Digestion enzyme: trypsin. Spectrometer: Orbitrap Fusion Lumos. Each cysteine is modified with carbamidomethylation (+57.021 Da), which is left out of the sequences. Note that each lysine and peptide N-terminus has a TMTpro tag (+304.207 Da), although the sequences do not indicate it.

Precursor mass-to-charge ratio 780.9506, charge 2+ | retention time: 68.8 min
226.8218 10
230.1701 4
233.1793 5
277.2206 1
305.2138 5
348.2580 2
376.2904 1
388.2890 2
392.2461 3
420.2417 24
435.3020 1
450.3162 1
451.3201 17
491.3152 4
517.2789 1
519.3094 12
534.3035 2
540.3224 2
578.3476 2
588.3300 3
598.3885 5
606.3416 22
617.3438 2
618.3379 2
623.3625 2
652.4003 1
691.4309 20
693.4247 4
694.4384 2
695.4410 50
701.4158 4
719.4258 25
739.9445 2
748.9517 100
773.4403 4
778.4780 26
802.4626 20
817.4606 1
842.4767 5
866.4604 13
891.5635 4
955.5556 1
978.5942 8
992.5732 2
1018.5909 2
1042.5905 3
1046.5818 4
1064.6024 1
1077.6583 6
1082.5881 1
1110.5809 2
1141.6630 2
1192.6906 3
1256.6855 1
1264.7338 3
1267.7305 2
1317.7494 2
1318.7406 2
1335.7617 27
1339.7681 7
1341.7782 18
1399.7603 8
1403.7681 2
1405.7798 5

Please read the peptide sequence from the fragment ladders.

Taking the precursor at m/z 780.9506 with its charge of 2+, we get a neutral mass of 1559.887 Da.

The y ladder begins at 19.018 (water plus a proton) and is read from the C-terminus:
y1 451.3201: +432.3023 = K(+304.21)
y2 598.3885: +147.0684 = F
y3 695.4410: +97.0525 = P
y4 842.4767: +147.0357 = M(+15.99)
y5 955.5556: +113.0789 = L/I
y6 1042.5905: +87.0349 = S
y7 1141.6630: +99.0725 = V
Final y -> MH+: 419.23 = D with the terminal +304.21

Take a proton (1.007) as the start and read the b series from the N-terminus:
b1 420.2417: +419.2344 = D with the terminal +304.21
b2 519.3094: +99.0677 = V
b3 606.3416: +87.0322 = S
b4 719.4258: +113.0842 = L/I
b5 866.4604: +147.0346 = M(+15.99)
b7 1110.5809: +244.1205 = a gap that fits F + P, or L/I + M (order open)
Gap from the last b ion to MH+ - H2O: 432.30 = K(+304.21)

Assigned peptide DVSIM(ox)PFK, theoretical mass 1559.888 Da. The masses do not tell L from I, so that choice is not read from the ladders.

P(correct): 99%
Assignments: 748.9517 precursor-CH4SO 2+; 695.4410 y3; 778.4780 y4-CH4SO; 719.4258 b4; 420.2417 b1; 606.3416 b3; 802.4626 b5-CH4SO; 691.4309 a4; 451.3201 y1; 866.4604 b5; 519.3094 b2; 978.5942 y6-CH4SO; 1077.6583 y7-CH4SO; 842.4767 y4; 305.2138 tag ion; 598.3885 y2; 891.5635 y5-CH4SO; 701.4158 b4-H2O; 491.3152 a2; 1046.5818 b7-CH4SO; 588.3300 b3-H2O; 392.2461 a1; 1042.5905 y6; 578.3476 a3; 1141.6630 y7; 1110.5809 b7; 955.5556 y5; 1082.5881 a7